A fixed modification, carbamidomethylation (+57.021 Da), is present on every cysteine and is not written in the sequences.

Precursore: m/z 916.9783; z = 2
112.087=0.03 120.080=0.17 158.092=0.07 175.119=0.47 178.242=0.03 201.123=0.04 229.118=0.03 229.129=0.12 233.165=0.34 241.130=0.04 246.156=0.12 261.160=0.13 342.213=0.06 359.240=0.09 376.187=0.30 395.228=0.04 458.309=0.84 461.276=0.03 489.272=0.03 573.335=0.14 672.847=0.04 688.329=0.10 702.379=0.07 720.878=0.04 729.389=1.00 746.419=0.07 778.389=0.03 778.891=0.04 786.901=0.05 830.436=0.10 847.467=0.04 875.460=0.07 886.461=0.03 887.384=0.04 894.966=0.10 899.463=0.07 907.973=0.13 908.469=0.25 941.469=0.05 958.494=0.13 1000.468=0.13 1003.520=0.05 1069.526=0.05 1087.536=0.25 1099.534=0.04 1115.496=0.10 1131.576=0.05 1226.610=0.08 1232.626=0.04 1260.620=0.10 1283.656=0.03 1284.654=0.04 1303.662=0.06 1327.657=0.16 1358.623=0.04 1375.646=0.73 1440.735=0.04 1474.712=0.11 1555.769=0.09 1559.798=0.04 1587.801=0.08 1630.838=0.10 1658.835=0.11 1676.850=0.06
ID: FIDLTREQQEDVIAR, probability 99%
Chemical formula: C79H129N23O27
Error: -0.4 ppm
Intensity explained: 90%
Observed mass: 1831.942 Da
Order not shown by the fragments: F1-I2, T5-R6
Fragment annotation: 729.389 y12 2+, 458.309 y4, 1375.646 b11, 175.119 y1, 233.165 a2, 376.187 b3, 908.469 parent-NH3 2+, 1087.536 y9, 120.080 immonium F, 1327.657 y11-NH3, 573.335 y5, 907.973 parent-H2O 2+, 261.160 b2, 958.494 y8, 229.129 y2-NH3, 246.156 y2, 1474.712 b12, 1658.835 b14, 688.329 b11 2+, 830.436 y7, 1630.838 a14, 1260.620 b10, 1555.769 y13-NH3, 359.240 y3, 1587.801 b13, 1226.610 y10-NH3, 702.379 y6, 158.092 y1-NH3, 746.419 b6, 875.460 b7, 342.213 y3-NH3, 786.901 y13 2+, 1069.526 y9-H2O, 941.469 y8-NH3, 1003.520 b8, 1131.576 b9, 1232.626 a10, 1559.798 a13, 201.123 internal ID-CO, 1440.735 y12-NH3, 672.847 y11 2+, 1358.623 b11-NH3, 778.891 y13-NH3 2+ isotope, 720.878 y12-NH3 2+, 847.467 a7, 778.389 y13-NH3 2+, 112.087 immonium R-NH3, 461.276 a4, 229.118 internal ID, 489.272 b4

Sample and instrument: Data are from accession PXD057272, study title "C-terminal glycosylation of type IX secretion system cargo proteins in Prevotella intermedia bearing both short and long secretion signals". This sample is of Prevotella intermedia ATCC 25611 = DSM 20706 origin. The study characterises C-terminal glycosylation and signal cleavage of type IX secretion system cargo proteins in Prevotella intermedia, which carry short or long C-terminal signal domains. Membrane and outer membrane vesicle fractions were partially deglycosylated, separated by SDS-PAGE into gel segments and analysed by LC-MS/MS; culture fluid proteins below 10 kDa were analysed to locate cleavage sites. The protein sample was treated with trypsin for digestion. Tandem mass spectra were obtained on Orbitrap Fusion Lumos.